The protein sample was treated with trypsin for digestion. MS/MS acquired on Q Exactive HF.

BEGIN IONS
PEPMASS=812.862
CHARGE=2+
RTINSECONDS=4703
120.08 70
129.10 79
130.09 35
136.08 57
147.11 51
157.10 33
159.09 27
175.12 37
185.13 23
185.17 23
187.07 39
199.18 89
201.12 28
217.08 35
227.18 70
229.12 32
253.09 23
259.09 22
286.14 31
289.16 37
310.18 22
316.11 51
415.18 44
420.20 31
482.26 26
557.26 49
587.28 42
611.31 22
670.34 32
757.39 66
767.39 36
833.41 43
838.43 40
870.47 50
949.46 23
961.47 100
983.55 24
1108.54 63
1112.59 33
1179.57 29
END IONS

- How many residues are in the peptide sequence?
  Peptide length = 15 residues.

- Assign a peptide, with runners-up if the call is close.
  TDNDAFGAYLHMGGR
Est. probability: 99%

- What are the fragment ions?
  120.08 (Imm-F), 136.08 (Imm-Y), 175.12 (y1), 217.08 (b2), 289.16 (y3), 420.20 (y4), 557.26 (y5), 670.34 (y6), 833.41 (y7), 961.47 (y9), 1108.54 (y10), 1179.57 (y11)
Further peaks fit a co-eluting peptide: VGEEVEIIGLHDTSK [z=2] - 147.11 (y1), 157.10 (b2), 286.14 (b3), 415.18 (b4), 587.28 (y5), 757.39 (y7), 870.47 (y8), 983.55 (y9), 1112.59 (y10)